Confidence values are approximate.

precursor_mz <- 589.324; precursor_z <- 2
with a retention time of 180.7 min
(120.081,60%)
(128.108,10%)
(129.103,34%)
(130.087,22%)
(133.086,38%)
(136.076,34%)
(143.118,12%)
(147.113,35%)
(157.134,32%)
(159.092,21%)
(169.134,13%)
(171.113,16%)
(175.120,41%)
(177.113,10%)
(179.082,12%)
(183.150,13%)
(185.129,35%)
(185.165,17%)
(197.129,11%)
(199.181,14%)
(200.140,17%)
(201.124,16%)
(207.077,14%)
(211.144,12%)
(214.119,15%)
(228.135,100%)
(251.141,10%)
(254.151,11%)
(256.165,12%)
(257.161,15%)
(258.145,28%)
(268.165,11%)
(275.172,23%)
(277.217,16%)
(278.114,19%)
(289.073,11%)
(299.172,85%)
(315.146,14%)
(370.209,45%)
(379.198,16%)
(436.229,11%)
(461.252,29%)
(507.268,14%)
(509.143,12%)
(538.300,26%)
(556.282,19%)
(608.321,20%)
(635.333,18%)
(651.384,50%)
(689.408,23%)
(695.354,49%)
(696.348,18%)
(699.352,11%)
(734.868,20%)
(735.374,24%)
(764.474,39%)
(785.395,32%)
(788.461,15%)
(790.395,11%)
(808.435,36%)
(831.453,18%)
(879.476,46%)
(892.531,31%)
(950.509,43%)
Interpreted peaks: {"imm. F": 120.081, "y(1)-H2O": 129.103, "y(1)-NH3": 130.087, "y(1)": 147.113, "internal IA-CO": 157.134, "imm. W": 159.092, "internal IA": 185.129, "a(2)": 200.140, "internal LS": 201.124, "b(2)": 228.135, "internal IAA": 256.165, "y(2)-H2O": 257.161, "y(2)-NH3": 258.145, "y(2)": 275.172, "b(3)": 299.172, "internal WQ": 315.146, "b(4)": 370.209, "y(3)": 461.252, "y(4)": 608.321, "y(5)": 695.354, "y(6)": 808.435, "y(7)": 879.476, "y(8)": 950.509}
Potential peptides:
1) [Carbamyl]-AIAALSFWQK - 0.99
Mods: carbamylation on the N-terminus | Molecular formula: C56H84N14O14 | Monoisotopic mass: 1176.6291 Da | Share of listed intensity explained: 52% | Backbone bonds with an ion: 8 of 9 | Taxon: Homo sapiens

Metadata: The biological material was derived from Homo sapiens. Conditions of this sample: run type: fraction series; strain: HEK293; material: cells; dose: 250 µg peptide; fraction: 05. Enzymatic digestion was performed using trypsin. For these spectra the fragmentation method was HCD.